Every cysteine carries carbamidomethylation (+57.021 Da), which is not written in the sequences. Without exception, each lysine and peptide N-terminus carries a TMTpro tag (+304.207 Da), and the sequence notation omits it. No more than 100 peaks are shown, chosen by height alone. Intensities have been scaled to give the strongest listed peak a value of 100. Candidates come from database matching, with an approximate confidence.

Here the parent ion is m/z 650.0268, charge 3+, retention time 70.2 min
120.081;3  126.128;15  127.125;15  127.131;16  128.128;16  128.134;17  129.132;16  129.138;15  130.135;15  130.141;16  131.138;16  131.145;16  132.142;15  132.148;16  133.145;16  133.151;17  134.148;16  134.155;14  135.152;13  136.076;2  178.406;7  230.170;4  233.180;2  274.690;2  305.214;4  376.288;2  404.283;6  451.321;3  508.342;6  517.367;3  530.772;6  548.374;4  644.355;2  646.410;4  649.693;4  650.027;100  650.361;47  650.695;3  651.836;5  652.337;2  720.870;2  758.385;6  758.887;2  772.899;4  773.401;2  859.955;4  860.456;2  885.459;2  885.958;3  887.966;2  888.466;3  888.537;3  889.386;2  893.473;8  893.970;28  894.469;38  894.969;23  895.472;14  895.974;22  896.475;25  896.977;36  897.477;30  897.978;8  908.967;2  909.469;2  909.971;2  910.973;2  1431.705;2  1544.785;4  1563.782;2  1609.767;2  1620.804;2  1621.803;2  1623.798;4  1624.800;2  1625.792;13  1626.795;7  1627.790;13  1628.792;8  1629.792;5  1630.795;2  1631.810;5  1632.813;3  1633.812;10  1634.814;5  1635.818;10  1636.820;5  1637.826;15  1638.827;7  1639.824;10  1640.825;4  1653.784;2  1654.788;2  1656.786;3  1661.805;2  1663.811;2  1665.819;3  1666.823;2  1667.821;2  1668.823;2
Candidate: unassigned
Observed mass: 1947.059 Da

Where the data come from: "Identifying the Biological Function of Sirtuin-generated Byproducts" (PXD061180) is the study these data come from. Taxonomy: Homo sapiens. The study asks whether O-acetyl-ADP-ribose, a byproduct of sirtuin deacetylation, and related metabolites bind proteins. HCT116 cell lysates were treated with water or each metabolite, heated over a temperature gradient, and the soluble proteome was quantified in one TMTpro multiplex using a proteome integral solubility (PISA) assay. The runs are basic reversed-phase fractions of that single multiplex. Sample details: strain: HCT116; material: cell lysate; extract: soluble fraction after 48-58 °C heat gradient; multiplexed treatments: water control, O-acetyl-ADP-ribose, ADP-ribose, nicotinamide, NAD, AMP (1 mM each). The peptides come from proteins digested with trypsin. Setup: Orbitrap Fusion Lumos, HCD.